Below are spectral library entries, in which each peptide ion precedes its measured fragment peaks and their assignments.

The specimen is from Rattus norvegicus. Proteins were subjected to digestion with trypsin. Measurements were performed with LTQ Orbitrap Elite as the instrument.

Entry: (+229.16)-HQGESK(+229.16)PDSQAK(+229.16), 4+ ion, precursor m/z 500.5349
-----
101.071   145 imm. Q
102.128   77
102.159   135
102.173   71
102.177   76
150.456   74
213.087   135
230.170   805 intact tag
248.147   149 b2(2+)
276.658   172 b3(2+)
300.119   162 PDS internal
327.183   78
341.179   80 b4(2+)
367.228   359 b1
370.213   77
375.887   117 b6(3+)
376.275   316 y1
382.072   83
384.697   111 b5(2+)
423.780   108
429.089   324
436.784   912
447.313   416 y2
461.275   112
466.806   205
467.295   91 a2
467.798   243
468.783   999
493.274   132
525.314   107
549.331   210
558.349   180 y3-NH3
563.325   278 b6(2+)
575.376   124 y3
662.412   175 y4
669.372   149 b8(2+)
1399.696   100
1440.588   106
1511.217   103
1531.665   112
-----
Confidence: 99%